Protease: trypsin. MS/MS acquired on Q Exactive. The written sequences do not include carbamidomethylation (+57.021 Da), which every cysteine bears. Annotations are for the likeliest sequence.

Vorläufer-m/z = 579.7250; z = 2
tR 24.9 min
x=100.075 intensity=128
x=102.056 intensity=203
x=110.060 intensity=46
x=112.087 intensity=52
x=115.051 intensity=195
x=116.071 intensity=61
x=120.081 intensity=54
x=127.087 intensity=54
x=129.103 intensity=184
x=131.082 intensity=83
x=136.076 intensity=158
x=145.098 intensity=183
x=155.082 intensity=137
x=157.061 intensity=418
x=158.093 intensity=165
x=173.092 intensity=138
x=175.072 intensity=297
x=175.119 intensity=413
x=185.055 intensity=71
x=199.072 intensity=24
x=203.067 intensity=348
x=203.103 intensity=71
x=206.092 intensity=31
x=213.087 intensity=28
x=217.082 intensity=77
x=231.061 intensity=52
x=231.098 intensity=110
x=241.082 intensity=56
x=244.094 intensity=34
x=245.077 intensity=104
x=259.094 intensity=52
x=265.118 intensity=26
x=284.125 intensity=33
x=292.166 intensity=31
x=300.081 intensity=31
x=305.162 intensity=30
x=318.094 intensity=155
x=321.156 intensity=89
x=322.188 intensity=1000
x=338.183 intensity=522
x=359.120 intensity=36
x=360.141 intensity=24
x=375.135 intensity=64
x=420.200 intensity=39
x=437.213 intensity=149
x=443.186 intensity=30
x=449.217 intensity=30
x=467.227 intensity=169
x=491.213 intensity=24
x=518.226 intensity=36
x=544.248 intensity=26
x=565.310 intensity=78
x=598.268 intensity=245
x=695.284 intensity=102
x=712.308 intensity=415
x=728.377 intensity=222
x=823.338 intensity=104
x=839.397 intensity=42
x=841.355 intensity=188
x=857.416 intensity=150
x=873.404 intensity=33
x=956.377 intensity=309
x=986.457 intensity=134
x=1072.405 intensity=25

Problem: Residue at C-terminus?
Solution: R (arginine).

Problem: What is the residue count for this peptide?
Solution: 9 residues long.

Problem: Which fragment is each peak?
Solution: 175.12 [y1], 338.18 [y2], 467.23 [y3], 598.27 [y4], 712.31 [y5], 841.36 [y6], 956.38 [y7], 203.07 [b2], 318.09 [b3], 158.09 [y1-NH3], 321.16 [y2-NH3], 449.22 [y3-H2O], 695.28 [y5-NH3], 823.34 [y6-H2O], 185.06 [b2-H2O], 300.08 [b3-H2O], 175.07 [a2], 217.08 [int DE-CO], 231.06 [int DD], 244.09 [int EN], 245.08 [int DE], 359.12 [int DEN], 375.14 [int ENM], 102.06 [immonium E], 112.09 [immonium R-NH3], 136.08 [immonium Y]

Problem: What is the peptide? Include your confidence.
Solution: SDDENMEYR
Probability correct: 99%

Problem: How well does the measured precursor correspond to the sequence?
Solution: Taking 579.7220 as the calculated m/z, the error equals +5.1 ppm.

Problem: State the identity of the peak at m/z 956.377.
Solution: The signal at m/z 956.377 corresponds to y7, namely the last 7 residues (DENMEYR), charge 1+.